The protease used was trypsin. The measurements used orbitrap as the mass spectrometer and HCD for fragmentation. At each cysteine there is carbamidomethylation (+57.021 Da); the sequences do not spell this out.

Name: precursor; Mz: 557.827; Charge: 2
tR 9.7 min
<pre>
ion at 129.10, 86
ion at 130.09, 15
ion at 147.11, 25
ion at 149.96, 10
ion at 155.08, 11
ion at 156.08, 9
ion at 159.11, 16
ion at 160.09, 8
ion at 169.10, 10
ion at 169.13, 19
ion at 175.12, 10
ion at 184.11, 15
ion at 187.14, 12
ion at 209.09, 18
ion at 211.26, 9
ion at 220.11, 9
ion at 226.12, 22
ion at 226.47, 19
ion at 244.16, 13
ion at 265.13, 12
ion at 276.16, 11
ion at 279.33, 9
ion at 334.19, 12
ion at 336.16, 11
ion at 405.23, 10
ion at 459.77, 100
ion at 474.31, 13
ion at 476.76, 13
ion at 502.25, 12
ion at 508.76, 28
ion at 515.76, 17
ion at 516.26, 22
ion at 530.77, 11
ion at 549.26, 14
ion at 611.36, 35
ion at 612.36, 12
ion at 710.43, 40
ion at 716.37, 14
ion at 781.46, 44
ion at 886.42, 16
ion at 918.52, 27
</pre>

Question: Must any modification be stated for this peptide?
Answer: No modifications to list.

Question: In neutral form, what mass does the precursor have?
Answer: The m/z less the proton mass (1.00728), all multiplied by 2, is 1113.639 Da.

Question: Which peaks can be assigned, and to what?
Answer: y1 (175.12); y4 (474.31); y5 (611.36); y6 (710.43); y7 (781.46); y8 (918.52); y8++ (459.77); b3 (334.19); b4 (405.23); a2 (169.13)

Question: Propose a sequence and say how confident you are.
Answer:
1. PVHAVHVISR: 99%

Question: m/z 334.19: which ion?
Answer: Assignment for m/z 334.19: b3, i.e. the first 3 residues (PVH), charge 1+.

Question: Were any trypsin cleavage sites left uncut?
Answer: No site was missed.